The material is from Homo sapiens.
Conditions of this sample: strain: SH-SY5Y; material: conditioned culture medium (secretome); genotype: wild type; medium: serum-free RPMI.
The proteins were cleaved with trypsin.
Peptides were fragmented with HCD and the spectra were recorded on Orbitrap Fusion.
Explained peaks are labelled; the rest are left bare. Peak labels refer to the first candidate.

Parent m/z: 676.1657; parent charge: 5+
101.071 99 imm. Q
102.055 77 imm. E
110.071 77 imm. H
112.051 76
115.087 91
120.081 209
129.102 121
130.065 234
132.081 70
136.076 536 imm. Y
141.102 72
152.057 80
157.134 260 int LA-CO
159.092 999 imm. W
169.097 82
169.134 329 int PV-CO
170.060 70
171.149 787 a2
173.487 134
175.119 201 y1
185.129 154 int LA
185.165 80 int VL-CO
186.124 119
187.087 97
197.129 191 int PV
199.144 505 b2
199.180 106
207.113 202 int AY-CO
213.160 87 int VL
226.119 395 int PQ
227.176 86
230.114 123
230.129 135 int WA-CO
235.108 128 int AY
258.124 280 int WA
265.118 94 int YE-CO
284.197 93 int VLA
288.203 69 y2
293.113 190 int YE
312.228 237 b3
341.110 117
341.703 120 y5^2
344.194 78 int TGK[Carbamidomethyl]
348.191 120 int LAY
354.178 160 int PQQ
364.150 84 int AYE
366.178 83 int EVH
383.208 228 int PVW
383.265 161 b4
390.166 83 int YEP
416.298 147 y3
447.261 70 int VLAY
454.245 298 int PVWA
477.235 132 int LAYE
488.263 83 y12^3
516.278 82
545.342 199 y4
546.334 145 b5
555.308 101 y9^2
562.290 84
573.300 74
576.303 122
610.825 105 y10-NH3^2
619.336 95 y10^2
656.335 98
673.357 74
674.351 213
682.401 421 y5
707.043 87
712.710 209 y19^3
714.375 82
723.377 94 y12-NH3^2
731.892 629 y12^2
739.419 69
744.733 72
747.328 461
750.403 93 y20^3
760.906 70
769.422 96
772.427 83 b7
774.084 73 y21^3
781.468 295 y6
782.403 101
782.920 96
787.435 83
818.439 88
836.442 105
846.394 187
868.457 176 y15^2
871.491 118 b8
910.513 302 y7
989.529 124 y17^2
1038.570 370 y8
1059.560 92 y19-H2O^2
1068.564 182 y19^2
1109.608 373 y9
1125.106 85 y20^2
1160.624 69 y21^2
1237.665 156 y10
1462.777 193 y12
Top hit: VVLAYEPVWAIGTGK[Carbamidomethyl]TATPQQAQEVHEKLR (leaning, 75%); anything else (doubtful, 25%)
Precursor neutral mass: 3375.792 Da